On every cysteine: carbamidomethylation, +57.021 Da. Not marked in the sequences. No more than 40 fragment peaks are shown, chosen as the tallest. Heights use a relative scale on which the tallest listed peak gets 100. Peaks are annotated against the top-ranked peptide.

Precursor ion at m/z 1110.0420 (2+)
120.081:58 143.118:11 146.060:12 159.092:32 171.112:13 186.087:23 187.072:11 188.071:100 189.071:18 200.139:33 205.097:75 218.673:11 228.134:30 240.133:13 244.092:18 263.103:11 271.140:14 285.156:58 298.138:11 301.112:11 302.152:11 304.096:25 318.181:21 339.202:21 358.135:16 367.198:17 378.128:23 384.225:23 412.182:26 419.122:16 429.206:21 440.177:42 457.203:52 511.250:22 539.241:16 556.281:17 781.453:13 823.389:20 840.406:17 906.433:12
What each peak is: 205.097 (y1 +W), 318.181 (y2 +L), 244.092 (b3 +GDA), 358.135 (b4 +N), 457.203 (b5 +V), 840.406 (b9), 440.177 (b5-17), 539.241 (b6-17), 823.389 (b9-17), 429.206 (a5), 271.140 (VGN internal), 285.156 (ANV internal), 301.112 (DAN internal), 302.152 (MGL internal), 304.096 (DMG internal), 378.128 (FDD internal), 384.225 (ANVV internal), 419.122 (DDMG internal), 120.081 (imm F), 159.092 (imm W)
Candidates, best first:
#1 GDANVVGNLVGLNIFDDMGLW	fairly confident, 90%
Share of listed intensity explained: 57%
Backbone bonds with an ion: 6 of 20
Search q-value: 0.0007
Source protein: Aldehyde ferredoxin oxidoreductase (PMI0069, B4EU06)
Protein's organism: Proteus mirabilis
Precursor neutral mass: 2218.069 Da
Peptide ends: one end was not made by the enzyme
Residues the ladder does not order: G1-A3, V6-L9, V10-G19

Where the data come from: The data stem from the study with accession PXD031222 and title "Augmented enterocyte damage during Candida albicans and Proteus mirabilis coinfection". The study's record names Candida albicans and Proteus mirabilis HI4320. Experimental condition: strain: HI4320; medium: KBM cell culture medium; treatment: none (unconditioned medium); time: 5 h. Cleavage enzyme: trypsin. Acquisition was done on Q Exactive HF.